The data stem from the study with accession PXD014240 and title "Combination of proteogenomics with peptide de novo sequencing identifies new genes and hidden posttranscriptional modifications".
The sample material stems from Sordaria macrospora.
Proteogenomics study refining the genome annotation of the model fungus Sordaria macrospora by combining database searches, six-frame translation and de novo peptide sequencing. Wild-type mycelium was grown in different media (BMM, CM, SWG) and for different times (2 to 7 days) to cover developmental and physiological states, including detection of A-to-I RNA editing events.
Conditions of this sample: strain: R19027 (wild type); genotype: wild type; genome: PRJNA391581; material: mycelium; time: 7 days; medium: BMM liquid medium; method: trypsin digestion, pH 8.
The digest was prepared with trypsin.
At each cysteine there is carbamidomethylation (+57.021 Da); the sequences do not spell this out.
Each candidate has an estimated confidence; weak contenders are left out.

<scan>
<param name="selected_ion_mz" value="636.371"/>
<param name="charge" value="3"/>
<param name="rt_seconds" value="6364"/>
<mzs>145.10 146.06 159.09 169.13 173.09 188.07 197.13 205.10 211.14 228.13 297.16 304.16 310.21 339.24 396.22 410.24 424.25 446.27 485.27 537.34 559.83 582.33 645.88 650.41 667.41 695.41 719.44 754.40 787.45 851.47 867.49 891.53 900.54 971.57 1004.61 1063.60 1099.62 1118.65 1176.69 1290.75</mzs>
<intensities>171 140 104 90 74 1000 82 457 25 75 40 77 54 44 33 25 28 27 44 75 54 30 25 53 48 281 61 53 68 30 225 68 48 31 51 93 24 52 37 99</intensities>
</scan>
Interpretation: TAPLKENIPVLGGLLSVW
Confidence: 0.90
PTMs: none
Chemical formula: C90H147N21O24
Theoretical neutral mass: 1906.0928 Da
Cleavages seen: 8 of 17
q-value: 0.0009
Protein's organism: Sordaria macrospora
Specificity: one end was not made by the enzyme
Residues whose order the peaks leave open: T1-A2, P3-N7, P9-V10, L14-S16
What each peak is: 145.10: a2; 159.09: immonium W; 173.09: b2; 205.10: y1; 228.13: int LGG; 304.16: y2; 310.21: int IPV; 339.24: int PLK; 424.25: int NIPV; 485.27: int LKEN; 537.34: int PVLGGL; 582.33: int PLKEN; 645.88: b13^2; 695.41: int PLKENI; 754.40: b7; 867.49: b8; 1063.60: b10; 1176.69: b11; 1290.75: b13